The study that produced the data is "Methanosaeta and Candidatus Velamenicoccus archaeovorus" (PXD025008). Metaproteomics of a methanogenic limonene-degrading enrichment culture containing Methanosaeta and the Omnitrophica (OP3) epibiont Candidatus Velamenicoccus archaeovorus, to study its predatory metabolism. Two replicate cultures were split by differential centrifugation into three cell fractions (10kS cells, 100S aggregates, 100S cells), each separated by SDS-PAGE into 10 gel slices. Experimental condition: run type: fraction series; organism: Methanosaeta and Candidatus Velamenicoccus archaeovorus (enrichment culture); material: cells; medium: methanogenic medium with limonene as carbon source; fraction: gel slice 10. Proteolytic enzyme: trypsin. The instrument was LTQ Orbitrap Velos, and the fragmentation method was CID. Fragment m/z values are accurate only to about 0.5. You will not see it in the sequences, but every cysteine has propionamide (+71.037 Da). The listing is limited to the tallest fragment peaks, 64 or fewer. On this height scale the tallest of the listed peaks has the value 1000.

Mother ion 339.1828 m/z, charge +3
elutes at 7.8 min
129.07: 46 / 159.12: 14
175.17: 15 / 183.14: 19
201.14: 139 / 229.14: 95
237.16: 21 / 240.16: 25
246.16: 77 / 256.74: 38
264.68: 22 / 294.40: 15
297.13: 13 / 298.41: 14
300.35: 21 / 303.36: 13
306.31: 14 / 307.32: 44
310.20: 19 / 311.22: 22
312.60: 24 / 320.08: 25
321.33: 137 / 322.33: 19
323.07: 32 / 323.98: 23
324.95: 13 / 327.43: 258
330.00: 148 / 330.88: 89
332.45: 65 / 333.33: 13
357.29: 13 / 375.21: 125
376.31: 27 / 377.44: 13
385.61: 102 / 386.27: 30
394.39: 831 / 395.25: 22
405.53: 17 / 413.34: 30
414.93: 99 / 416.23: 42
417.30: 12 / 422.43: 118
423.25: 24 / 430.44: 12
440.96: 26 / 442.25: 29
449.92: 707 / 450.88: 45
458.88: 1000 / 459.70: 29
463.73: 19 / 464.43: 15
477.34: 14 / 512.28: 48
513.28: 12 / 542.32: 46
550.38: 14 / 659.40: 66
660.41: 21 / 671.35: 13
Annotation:
- 201.14: a2
- 229.14: b2
- 246.16: y2
- 256.74: y4 2+
- 321.33: b5 2+ or y5-H2O 2+
- 330.00: y5 2+
- 375.21: y3
- 376.31: y3 isotope
- 385.61: b6 2+
- 394.39: y6 2+
- 449.92: y7-H2O 2+
- 458.88: y7 2+
- 512.28: y4
- 513.28: y4 isotope
- 659.40: y5
- 660.41: y5 isotope
ID: VEKFHEAR
How sure: 0.99
Mods: none | Elemental formula: C45H70N14O13 | Theoretical neutral mass: 1014.5247 Da | Error: +1.9 ppm | Order not shown by the fragments: A7-R8